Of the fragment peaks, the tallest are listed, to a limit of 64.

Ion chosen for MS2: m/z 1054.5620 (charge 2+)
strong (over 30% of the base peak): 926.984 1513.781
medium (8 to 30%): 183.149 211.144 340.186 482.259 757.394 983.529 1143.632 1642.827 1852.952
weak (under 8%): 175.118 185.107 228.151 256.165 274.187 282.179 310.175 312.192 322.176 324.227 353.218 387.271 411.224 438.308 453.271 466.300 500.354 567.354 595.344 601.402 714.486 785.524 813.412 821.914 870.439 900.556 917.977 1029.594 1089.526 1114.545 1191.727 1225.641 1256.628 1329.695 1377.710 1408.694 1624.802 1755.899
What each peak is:
| m/z | ion |
|---|---|
| 1513.78 | y14 |
| 926.98 | y17^2+ |
| 757.39 | y14^2+ |
| 340.19 | internal PIE |
| 1642.83 | y15 |
| 211.14 | internal LP |
| 183.15 | internal LP-CO |
| 1852.95 | y17 |
| 983.53 | y18^2+ |
| 1143.63 | y10 |
| 821.91 | y15^2+ |
| 917.98 | y17-H2O^2+ |
| 785.52 | y7 |
| 595.34 | b6 |
| 1329.70 | y12 |
| 601.40 | y5 |
| 1755.90 | y16 |
| 1624.80 | y15-H2O |
| 175.12 | y1 |
| 900.56 | y8 |
| 353.22 | b4 |
| 453.27 | internal LPIE |
| 256.17 | b3 |
| 387.27 | y3 |
| 1029.59 | y9 |
| 466.30 | b5 |
| 714.49 | y6 |
| 438.31 | a5 |
| 500.35 | y4 |
| 324.23 | internal LPI |
| 274.19 | y2 |
| 282.18 | internal ALP |
| 322.18 | internal PIE-H2O |
Interpretation: AALPIEPSGENEDAITLLVR
How sure: high, 99%
Mods: none; Calculated mass: 2107.1161 Da; Backbone bonds with an ion: 16 of 19; Precursor neutral mass: 2107.109 Da

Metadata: The analysed material came from Arabidopsis thaliana. The sample: strain: PSB-D; material: cell suspension culture. Proteins were subjected to digestion with trypsin. Analysis was carried out on Q Exactive.